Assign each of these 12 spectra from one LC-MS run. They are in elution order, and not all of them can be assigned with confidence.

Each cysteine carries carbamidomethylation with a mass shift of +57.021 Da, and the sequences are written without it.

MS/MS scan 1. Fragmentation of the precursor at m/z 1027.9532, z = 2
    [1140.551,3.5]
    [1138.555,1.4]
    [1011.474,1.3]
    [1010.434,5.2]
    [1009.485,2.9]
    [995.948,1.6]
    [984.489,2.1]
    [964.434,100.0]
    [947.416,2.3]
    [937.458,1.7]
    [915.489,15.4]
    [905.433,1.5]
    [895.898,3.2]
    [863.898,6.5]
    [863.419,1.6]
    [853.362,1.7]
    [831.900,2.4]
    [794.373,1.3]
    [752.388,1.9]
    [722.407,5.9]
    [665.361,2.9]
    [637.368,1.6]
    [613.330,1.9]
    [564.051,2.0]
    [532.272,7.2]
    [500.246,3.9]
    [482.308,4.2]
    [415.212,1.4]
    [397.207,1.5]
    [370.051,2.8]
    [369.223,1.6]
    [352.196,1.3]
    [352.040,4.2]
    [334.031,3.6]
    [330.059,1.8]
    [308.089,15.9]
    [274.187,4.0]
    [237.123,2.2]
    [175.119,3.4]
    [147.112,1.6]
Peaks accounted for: 532.272 b_5, 863.898 y_16-CH4SO²⁺, 895.898 y_16²⁺, 237.123 a_2, 147.112 y_1, 995.948 precursor-CH4SO²⁺, 905.433 y_8
Peptide: TYPGLM[Oxidation]HSSCPQEM[Oxidation]SAVK (possible)

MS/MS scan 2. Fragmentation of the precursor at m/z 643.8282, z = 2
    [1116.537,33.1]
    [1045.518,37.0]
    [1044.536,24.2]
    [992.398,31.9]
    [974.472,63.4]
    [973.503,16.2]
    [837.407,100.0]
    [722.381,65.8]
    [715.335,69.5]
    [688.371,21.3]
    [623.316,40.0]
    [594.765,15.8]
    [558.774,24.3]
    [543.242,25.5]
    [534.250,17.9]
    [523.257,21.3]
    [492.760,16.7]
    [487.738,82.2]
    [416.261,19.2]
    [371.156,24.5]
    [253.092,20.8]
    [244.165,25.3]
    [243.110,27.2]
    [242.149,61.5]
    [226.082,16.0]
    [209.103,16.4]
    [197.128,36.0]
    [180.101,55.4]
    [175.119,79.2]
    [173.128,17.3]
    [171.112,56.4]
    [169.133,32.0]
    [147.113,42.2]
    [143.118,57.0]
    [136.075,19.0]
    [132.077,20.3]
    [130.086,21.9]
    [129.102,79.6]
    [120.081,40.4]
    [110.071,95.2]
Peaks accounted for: 175.119 y_1, 243.110 b_2, 1044.536 y_10, 688.371 y_6, 416.261 y_3, 973.503 y_9, 226.082 b_2-NH3
Peptide: NQAGDIGSQIQR (probable)

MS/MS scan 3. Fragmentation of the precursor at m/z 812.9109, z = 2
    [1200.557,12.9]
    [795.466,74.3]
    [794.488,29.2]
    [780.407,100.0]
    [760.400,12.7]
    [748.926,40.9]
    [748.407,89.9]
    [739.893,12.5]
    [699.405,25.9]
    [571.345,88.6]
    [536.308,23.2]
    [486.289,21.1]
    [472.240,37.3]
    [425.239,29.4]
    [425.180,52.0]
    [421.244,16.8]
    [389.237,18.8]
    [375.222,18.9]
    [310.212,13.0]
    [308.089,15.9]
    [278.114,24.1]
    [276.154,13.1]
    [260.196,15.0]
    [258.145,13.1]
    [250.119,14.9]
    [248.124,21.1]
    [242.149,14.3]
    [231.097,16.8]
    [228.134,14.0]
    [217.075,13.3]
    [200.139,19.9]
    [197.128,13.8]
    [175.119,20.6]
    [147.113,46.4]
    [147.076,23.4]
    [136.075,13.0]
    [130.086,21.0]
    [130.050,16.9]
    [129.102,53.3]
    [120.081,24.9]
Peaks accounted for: 129.102 y_1-H2O, 147.113 y_1, 120.081 imm(F), 536.308 y_4, 130.086 y_1-NH3, 200.139 b_2, 389.237 y_3, 258.145 y_2-H2O, 276.154 y_2
Peptide: KASNRSADCVFIEK (probable)

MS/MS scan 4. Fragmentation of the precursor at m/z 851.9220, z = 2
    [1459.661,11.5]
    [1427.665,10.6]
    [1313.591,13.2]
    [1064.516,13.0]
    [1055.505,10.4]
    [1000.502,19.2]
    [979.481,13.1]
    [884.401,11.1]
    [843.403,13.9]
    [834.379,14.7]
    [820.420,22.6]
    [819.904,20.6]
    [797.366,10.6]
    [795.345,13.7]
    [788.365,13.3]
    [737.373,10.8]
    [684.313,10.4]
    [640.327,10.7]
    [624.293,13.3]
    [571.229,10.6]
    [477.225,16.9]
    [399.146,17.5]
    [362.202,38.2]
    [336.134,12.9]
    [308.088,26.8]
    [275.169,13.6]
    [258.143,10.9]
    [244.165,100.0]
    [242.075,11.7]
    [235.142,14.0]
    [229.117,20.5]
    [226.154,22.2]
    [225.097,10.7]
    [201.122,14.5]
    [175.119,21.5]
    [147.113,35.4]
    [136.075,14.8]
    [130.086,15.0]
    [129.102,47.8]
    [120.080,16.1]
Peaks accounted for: 244.165 y_2, 129.102 y_1-H2O, 147.113 y_1, 226.154 y_2-H2O, 229.117 b_2, 130.086 y_1-NH3, 201.122 a_2, 843.403 precursor-NH3²⁺, 979.481 b_10-H2O, 1064.516 y_10, 1459.661 b_14, 884.401 b_9, 797.366 b_8
Peptide: LDSVSHSASIM[Oxidation]DSLPK (probable)

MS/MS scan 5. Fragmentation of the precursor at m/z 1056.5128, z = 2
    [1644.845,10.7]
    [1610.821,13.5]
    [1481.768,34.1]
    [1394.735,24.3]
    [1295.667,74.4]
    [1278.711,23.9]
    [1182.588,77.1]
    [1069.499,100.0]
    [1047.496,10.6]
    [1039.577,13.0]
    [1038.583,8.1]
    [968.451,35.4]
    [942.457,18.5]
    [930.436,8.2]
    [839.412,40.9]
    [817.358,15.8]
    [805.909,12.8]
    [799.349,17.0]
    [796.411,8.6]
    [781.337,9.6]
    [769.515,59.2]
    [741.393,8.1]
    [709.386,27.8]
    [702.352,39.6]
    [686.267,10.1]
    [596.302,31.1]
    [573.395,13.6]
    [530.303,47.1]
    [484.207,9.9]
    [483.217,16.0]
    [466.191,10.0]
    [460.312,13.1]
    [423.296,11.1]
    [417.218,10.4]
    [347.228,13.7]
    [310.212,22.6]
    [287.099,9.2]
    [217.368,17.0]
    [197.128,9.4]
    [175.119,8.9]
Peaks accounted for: 1069.499 y_10, 1182.588 y_11, 1295.667 y_12, 530.303 y_5, 839.412 y_8, 702.352 y_7, 968.451 y_9, 1481.768 y_14, 1394.735 y_13, 942.457 y_18²⁺, 799.349 b_8-H2O, 817.358 b_8, 1610.821 y_15, 805.909 y_15²⁺, 417.218 y_4, 484.207 b_5-H2O, 175.119 y_1, 930.436 b_9, 741.393 y_14²⁺
Peptide: LDGSEESVLITEHGDLGQGR (confident)

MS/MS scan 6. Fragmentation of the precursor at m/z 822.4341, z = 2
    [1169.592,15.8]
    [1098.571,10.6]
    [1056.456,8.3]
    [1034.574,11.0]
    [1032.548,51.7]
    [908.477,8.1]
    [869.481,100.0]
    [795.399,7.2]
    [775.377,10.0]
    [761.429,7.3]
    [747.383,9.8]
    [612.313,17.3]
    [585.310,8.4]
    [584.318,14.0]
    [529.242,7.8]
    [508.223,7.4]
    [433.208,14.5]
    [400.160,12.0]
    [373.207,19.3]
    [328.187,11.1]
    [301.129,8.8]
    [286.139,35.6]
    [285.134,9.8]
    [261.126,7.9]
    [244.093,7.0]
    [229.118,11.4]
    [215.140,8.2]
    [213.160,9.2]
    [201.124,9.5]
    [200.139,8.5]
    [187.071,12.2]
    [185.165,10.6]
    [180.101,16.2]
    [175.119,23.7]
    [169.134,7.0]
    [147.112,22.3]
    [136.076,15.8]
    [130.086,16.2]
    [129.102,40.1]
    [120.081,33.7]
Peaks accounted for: 869.481 y_7, 1032.548 y_8, 120.081 imm(F), 175.119 y_1, 612.313 b_5, 136.076 imm(Y), 584.318 a_5, 400.160 internal DFH, 229.118 internal ID, 328.187 b_3, 185.165 a_2, 775.377 b_6, 747.383 a_6, 285.134 internal FH, 201.124 internal ID-CO, 213.160 b_2, 301.129 internal HY, 585.310 y_9²⁺, 244.093 internal NE
Peptide: VIDFHYPNELLQR (confident)

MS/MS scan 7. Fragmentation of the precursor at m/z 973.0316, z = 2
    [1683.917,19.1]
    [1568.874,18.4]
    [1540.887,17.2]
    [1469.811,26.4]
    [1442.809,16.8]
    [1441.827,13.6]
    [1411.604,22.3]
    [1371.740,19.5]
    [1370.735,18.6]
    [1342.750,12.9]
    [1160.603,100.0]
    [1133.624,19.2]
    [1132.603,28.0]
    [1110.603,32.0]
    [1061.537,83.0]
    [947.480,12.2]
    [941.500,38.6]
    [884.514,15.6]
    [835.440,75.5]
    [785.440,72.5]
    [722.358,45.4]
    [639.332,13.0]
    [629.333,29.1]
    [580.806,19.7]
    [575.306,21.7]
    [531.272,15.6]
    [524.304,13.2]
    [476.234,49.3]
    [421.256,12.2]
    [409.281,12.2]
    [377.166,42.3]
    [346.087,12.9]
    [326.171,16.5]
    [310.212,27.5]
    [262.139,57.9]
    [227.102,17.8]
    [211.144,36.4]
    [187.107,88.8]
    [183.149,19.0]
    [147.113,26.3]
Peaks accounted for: 1160.603 b_10, 1061.537 b_9, 835.440 b_7, 785.440 y_7, 262.139 y_2, 476.234 y_4, 722.358 b_6, 377.166 y_3, 211.144 internal IP, 1110.603 y_10, 629.333 b_11²⁺, 1132.603 a_10, 310.212 internal VPL, 1469.811 b_13, 147.113 y_1, 575.306 y_5, 580.806 b_10²⁺, 1371.740 b_12 M+1, 1683.917 b_15, 183.149 internal IP-CO, 1370.735 b_12, 1568.874 b_14, 227.102 internal PE, 1540.887 a_14, 326.171 internal PEV, 884.514 y_8, 531.272 b_9²⁺, 524.304 internal PLVVD, 639.332 internal PLVVDD, 1342.750 a_12, 409.281 internal VPLV
Peptide: GHRIEEIPEVPLVVDDK (probable)

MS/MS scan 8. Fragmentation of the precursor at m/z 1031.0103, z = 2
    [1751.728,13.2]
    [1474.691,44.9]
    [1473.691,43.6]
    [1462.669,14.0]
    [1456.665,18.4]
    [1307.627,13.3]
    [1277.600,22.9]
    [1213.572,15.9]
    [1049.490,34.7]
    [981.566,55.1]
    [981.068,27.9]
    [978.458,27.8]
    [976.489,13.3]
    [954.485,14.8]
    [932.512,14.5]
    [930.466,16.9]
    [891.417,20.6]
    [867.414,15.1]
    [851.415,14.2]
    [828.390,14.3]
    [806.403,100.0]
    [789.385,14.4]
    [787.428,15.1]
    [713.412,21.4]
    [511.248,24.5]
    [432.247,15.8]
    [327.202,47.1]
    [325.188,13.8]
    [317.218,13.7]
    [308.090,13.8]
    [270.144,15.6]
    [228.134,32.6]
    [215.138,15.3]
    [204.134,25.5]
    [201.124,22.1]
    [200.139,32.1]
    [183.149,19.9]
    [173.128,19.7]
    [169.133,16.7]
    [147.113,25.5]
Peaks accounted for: 806.403 y_7, 1049.490 y_10, 978.458 y_9, 204.134 y_2, 147.113 y_1, 511.248 internal PLNAD, 1277.600 y_12, 201.124 b_2, 173.128 a_2, 432.247 y_4, 270.144 b_3-H2O, 789.385 y_7-NH3, 1462.669 y_14, 325.188 internal PLN, 317.218 y_3
Peptide: SLSTPLNADIAGDPNYDLGK (confident)

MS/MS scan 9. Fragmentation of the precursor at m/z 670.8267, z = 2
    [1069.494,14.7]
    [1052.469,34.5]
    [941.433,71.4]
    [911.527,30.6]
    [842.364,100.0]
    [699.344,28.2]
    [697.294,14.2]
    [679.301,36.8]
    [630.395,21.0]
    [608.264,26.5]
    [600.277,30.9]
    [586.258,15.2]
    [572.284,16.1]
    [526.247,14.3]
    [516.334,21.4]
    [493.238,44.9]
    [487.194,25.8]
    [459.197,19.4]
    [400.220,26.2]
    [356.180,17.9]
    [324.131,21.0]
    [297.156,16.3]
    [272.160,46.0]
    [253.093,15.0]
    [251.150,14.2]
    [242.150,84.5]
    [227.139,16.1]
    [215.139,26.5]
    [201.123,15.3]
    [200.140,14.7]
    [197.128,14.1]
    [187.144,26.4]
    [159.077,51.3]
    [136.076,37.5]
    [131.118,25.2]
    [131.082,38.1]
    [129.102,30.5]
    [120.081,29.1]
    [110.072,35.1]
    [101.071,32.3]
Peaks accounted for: 941.433 y_7, 272.160 b_3, 136.076 imm(Y), 1052.469 y_8-NH3, 101.071 imm(Q), 215.139 b_2, 187.144 a_2, 400.220 b_4, 1069.494 y_8, 526.247 y_8-H2O²⁺, 197.128 b_2-H2O
Peptide: TLGQEDVLM[Oxidation]YR (probable)

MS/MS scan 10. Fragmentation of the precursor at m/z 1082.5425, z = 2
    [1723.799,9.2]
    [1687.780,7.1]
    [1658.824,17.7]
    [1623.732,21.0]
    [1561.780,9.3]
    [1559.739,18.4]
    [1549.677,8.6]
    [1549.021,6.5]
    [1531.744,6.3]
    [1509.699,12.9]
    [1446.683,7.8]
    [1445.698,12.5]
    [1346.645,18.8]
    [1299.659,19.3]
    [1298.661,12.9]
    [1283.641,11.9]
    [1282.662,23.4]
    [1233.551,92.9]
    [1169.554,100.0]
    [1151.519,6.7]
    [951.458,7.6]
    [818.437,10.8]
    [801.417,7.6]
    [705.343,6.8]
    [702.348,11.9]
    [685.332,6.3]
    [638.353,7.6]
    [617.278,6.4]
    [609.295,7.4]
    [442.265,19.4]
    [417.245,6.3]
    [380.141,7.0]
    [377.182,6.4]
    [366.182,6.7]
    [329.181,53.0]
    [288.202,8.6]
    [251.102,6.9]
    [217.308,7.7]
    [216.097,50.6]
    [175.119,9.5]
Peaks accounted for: 1169.554 y_10-CH4SO, 1233.551 y_10, 329.181 b_3, 216.097 b_2, 1623.732 y_13, 442.265 b_4, 1346.645 y_11, 1559.739 y_13-CH4SO, 1509.699 y_12, 1445.698 y_12-CH4SO, 818.437 b_7, 175.119 y_1, 288.202 y_2, 801.417 b_7-NH3, 638.353 b_6-NH3, 617.278 y_10²⁺, 377.182 internal VNY, 417.245 y_3
Peptide: TNLIVNYLPQNM[Oxidation]SQDELR (confident)

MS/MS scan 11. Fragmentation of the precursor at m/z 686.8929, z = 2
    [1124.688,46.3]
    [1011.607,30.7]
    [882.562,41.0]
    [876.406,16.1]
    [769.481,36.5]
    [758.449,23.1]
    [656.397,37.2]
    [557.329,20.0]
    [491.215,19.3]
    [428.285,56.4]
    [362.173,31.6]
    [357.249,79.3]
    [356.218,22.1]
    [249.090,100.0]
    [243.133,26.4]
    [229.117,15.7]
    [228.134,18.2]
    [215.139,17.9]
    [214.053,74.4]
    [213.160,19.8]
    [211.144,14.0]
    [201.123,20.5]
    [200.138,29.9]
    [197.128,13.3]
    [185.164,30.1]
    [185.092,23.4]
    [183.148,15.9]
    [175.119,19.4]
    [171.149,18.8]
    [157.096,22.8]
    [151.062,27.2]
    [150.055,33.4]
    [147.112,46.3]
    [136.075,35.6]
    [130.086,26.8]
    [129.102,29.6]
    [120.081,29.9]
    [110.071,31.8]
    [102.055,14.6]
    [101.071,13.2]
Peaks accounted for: 249.090 b_2, 357.249 y_3, 428.285 y_4, 147.112 y_1, 1124.688 y_10, 882.562 y_8, 656.397 y_6, 769.481 y_7, 362.173 b_3, 1011.607 y_9, 185.164 internal IV-CO, 129.102 y_1-H2O, 130.086 y_1-NH3, 243.133 internal LE, 185.092 b_2-CH4SO, 356.218 internal LEL, 201.123 internal VE-CO, 557.329 y_5, 213.160 internal IV, 491.215 b_4, 215.139 internal LE-CO, 183.148 internal PI-CO, 229.117 internal VE, 102.055 imm(E), 211.144 internal PI
Peptide: TM[Oxidation]LELIVEAPIK (confident)

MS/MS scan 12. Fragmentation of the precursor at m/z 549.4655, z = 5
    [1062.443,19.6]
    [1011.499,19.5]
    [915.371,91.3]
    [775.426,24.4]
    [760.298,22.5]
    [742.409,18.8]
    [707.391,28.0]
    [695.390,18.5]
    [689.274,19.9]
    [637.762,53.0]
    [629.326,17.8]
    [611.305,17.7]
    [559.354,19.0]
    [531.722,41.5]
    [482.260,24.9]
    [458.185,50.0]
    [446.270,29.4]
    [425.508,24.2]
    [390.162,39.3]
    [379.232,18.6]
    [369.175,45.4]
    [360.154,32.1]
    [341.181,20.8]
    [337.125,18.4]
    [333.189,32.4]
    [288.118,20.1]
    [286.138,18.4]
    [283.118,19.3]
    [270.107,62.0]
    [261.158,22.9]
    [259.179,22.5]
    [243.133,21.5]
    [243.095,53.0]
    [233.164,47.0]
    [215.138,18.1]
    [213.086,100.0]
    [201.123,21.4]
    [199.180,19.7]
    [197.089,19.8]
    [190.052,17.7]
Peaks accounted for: 915.371 y_8, 270.107 internal PGD, 637.762 y_11²⁺, 458.185 y_8²⁺, 233.164 a_2, 369.175 internal PGDV, 531.722 y_9²⁺, 360.154 internal PDF, 482.260 internal PGDVI, 425.508 y_11³⁺, 261.158 b_2, 288.118 internal ETG, 689.274 y_6, 1062.443 y_9, 742.409 b_7, 286.138 internal GEV, 629.326 b_6
Peptide: LFPGDVILETGEVVPDFPEDSHGHH (probable)

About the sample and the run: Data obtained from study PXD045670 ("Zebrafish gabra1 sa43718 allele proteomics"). Sampled organism(s): Danio rerio. Proteomics of whole brain homogenates from zebrafish larvae carrying the gabra1 sa43718 nonsense allele compared with wildtype siblings. Pools of nine brains per genotype with two biological replicates were analysed to find proteins with abnormal expression after loss of gabra1 function. Recorded for this sample: material: whole brain homogenate. Cleaved with trypsin. Instrument | Q Exactive.